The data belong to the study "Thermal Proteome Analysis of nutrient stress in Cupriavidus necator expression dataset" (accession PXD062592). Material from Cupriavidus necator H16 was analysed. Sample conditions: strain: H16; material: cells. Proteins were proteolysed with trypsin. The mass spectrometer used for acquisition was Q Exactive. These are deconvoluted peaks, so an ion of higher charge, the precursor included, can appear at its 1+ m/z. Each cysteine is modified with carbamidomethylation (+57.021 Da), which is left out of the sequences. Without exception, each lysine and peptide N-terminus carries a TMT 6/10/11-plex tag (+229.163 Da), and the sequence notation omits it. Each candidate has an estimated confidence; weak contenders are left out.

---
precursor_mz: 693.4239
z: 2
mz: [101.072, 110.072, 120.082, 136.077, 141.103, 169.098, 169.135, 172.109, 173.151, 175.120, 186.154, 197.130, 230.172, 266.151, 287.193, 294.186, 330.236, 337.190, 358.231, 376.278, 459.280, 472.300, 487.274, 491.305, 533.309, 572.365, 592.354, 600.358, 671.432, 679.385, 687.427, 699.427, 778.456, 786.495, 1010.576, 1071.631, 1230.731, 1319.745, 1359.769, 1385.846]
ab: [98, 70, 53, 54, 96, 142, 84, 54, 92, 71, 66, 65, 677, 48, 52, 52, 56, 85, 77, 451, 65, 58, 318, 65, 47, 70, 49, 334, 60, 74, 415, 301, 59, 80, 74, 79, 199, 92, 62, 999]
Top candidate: GAEIVPVDK
How sure: 0.99
Monoisotopic mass: 1384.8332 Da
Matched intensity: 71%
Backbone bonds with an ion: 7 of 8
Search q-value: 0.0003
Organism: Cupriavidus necator
Termini: one end was not made by the enzyme
Order not shown by the fragments: P6-V7
Annotation: 1385.846 (p), 230.172 (cleaved tag), 376.278 (y1), 687.427 (y4), 600.358 (b4), 487.274 (b3), 699.427 (b5), 169.135 (int VP-CO), 786.495 (y5), 358.231 (b2), 1010.576 (b8), 572.365 (y3-H2O), 459.280 (a3), 197.130 (int VP), 491.305 (y2), 671.432 (a5), 330.236 (a2), 287.193 (b1)